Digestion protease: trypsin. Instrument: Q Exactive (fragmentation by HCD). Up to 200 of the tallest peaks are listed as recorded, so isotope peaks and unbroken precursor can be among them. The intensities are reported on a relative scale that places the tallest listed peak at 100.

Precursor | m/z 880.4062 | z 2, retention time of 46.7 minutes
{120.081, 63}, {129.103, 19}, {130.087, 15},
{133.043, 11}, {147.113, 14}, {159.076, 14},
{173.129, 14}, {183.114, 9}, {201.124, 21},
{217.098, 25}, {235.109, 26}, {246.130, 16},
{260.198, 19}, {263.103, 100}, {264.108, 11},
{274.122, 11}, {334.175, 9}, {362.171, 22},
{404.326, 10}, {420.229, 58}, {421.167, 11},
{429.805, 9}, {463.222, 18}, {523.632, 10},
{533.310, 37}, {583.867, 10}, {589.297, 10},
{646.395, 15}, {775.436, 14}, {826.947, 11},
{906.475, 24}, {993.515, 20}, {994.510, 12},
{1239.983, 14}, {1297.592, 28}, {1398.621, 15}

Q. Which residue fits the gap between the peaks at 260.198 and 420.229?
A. The peaks are 160.031 apart, matching cysteine (C) with carbamidomethylation with residue mass 160.031.

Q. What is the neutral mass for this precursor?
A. Taking the proton mass 1.00728 off the m/z and then multiplying by 2 gives 1758.798 Da.

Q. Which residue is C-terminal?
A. K = lysine.

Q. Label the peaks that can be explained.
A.
  147.113 y1 +K
  260.198 y2 +I
  420.229 y3 +C[Carbamidomethyl]
  533.310 y4 +L
  646.395 y5 +L
  775.436 y6 +E
  906.475 y7 +M
  993.515 y8 +S
  1297.592 y11 +GSC[Carbamidomethyl]
  1398.621 y12 +T
  263.103 b2 +FD
  362.171 b3 +V
  463.222 b4 +T
  129.103 y1-H2O
  130.087 y1-NH3
  235.109 a2
  334.175 a3
  159.076 int. TG
  173.129 int. VT-CO
  183.114 int. VT-H2O
  201.124 int. VT
  274.122 int. LC[Carbamidomethyl]
  120.081 imm. F
  133.043 imm. C(cam)
  264.108 b2 13C
  994.510 y8 13C

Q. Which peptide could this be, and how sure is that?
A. FDVTGSC[Carbamidomethyl]SMELLC[Carbamidomethyl]IK
Certainty: 99%

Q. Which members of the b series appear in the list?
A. b2, b3 and b4.

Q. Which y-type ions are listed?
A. y1, y2, y3, y4, y5, y6, y7, y8, y11 and y12.

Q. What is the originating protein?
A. Apolipoprotein B-100 (LOC123723740, A0A1S3M8S7), residues 1345 to 1359; it is shared, with other genes numbering 1.

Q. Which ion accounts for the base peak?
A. m/z 263.103 is b2: the first 2 residues (FD), charge 1+.